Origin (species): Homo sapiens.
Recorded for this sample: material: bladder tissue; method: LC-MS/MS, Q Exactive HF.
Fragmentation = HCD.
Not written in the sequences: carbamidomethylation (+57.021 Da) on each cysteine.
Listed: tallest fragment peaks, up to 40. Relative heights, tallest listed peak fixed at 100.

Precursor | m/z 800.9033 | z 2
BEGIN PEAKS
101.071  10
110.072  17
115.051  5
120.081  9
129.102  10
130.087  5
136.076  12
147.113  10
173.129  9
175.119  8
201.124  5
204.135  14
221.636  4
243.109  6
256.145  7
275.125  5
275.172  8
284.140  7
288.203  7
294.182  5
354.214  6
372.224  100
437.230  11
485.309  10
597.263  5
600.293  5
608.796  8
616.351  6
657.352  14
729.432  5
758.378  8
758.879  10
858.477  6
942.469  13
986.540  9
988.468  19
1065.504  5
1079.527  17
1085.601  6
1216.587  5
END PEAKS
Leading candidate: GGQN(deam)GTVQEIMIPAGK (confidence 98%)
Mods: deamidation on N4; Calculated mass: 1599.7927 Da; Matched intensity: 54%; Bond coverage: 12 of 15; From protein: Far upstream element-binding protein 2 (KHSRP, Q92945); Position in protein: 229-244; Neutral mass: 1599.792 Da
What each peak is:
- y1, 147.113
- y2, 204.135
- y3, 275.172
- y4, 372.224
- y5, 485.309
- y6, 616.351
- y7, 729.432
- y8, 858.477
- y9, 986.540
- y10, 1085.601
- b2, 115.051
- b3, 243.109
- y1-18, 129.102
- y1-17, 130.087
- y4-18, 354.214
- b7-18, 597.263
- int TV-28, 173.129
- int TV, 201.124
- Imm-Q, 101.071